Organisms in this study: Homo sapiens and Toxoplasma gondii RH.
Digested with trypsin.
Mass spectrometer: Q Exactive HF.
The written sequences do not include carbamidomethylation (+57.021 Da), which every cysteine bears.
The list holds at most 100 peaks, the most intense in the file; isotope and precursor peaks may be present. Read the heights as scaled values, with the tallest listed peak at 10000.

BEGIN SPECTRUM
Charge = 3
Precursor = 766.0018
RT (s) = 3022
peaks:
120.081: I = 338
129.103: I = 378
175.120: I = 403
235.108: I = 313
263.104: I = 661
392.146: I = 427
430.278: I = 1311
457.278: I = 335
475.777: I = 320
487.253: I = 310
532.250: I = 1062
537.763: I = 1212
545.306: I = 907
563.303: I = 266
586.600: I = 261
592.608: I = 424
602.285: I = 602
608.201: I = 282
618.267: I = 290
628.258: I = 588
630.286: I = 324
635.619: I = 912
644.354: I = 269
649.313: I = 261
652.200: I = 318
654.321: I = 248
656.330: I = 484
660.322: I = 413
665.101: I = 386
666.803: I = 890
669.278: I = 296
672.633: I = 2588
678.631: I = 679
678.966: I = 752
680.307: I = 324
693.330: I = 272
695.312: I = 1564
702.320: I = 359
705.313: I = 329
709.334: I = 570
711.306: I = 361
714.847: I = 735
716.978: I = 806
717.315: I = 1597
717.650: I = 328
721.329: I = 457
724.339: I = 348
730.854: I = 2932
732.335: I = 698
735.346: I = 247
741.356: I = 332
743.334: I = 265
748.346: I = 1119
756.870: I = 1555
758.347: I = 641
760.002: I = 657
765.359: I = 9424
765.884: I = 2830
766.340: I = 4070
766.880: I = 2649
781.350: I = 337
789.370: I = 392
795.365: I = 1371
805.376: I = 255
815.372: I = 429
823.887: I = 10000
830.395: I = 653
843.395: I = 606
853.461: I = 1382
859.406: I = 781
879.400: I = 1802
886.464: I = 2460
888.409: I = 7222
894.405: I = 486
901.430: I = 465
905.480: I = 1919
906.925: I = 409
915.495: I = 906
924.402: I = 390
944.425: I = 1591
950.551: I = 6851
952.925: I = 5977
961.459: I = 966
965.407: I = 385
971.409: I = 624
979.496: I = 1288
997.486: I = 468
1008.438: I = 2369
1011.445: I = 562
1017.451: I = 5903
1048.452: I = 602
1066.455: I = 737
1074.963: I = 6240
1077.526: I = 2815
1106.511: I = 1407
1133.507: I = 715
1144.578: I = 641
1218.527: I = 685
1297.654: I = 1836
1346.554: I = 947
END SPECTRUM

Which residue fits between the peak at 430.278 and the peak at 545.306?
The spacing of 115.028 matches aspartate (D), whose residue mass is 115.027.

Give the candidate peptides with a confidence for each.
* FDEEEGEKEEEREDDIAAR | 99%

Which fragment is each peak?
y(1)	175.120
y(4)	430.278
y(5)	545.306
y(7)	789.370
y(9)²⁺	537.763
y(10)²⁺	602.285
y(11)²⁺	666.803
y(12)²⁺	730.854
y(14)²⁺	823.887
y(15)²⁺	888.409
y(16)²⁺	952.925
y(16)³⁺	635.619
y(17)²⁺	1017.451
y(18)²⁺	1074.963
y(18)³⁺	716.978
b(2)	263.104
b(3)	392.146
y(14)-NH3²⁺	815.372
y(15)-H2O²⁺	879.400
y(17)-H2O²⁺	1008.438
y(18)-NH3²⁺	1066.455
a(2)	235.108
precursor-H2O³⁺	760.002
immonium F	120.081
y(18)³⁺ iso1	717.315
y(18)³⁺ iso2	717.650